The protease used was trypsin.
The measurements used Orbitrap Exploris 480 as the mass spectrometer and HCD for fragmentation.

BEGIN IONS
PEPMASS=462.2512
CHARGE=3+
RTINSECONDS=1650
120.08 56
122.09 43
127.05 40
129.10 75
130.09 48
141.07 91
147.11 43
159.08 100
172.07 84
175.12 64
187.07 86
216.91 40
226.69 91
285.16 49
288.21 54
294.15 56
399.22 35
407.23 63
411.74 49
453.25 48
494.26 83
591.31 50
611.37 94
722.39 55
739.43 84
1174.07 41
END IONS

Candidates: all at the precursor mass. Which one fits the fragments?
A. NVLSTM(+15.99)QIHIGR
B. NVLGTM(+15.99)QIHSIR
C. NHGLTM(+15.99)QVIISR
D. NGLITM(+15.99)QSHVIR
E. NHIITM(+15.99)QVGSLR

D, namely NGLITM(+15.99)QSHVIR. Looking at matched b and y ions, we get 1 for A, 2 for B, 1 for C, 7 for D and 2 for E.

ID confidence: 99%
Peak assignments:
- y1, 175.12
- y2, 288.21
- y5, 611.37
- y6, 739.43
- y8++, 494.26
- b2, 172.07
- b3, 285.16
- y6-NH3, 722.39